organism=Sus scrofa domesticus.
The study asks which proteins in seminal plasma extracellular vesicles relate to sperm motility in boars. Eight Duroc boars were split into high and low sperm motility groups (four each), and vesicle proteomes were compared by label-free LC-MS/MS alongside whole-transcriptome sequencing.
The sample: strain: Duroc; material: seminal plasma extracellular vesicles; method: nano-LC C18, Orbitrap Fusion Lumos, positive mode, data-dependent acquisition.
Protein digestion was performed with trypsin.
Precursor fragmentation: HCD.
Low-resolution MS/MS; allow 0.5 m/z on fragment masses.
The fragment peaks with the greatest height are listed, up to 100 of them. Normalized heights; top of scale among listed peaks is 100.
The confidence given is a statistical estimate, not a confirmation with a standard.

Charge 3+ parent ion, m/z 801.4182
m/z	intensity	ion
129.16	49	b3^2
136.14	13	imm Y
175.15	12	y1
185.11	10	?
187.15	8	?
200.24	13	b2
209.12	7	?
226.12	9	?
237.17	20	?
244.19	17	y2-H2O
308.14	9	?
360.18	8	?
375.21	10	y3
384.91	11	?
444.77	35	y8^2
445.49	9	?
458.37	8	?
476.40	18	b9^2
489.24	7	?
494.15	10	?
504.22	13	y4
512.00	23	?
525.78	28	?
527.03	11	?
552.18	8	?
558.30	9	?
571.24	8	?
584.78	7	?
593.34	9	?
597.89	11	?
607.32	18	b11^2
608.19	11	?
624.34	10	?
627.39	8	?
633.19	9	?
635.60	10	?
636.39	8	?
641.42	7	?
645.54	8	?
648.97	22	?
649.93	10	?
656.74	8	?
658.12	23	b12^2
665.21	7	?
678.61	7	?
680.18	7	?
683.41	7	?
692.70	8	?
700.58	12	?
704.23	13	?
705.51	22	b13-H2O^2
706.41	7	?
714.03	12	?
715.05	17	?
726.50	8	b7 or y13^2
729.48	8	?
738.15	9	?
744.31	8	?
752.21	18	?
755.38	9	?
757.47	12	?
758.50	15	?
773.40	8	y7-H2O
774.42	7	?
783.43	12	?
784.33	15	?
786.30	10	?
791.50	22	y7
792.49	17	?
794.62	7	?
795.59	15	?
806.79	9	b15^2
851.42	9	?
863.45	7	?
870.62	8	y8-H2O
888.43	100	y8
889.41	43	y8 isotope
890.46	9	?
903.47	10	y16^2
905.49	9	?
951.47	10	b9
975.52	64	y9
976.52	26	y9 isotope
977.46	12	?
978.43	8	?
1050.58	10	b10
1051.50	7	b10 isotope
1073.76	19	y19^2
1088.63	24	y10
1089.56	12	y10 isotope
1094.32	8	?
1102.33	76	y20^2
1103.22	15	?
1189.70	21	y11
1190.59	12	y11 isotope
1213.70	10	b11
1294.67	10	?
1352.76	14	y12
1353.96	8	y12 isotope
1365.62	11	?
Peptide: AKGPSREPQVYTLSPSAEELSR (near certain)
Calculated mass: 2401.2238 Da
Matched intensity: 52%
Backbone bonds with an ion: 13 of 21
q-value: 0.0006
Observed mass: 2401.233 Da
Order not fixed by the main ion series: A1-K2, P4-R6, E7-Q9, S16-E18, L20-S21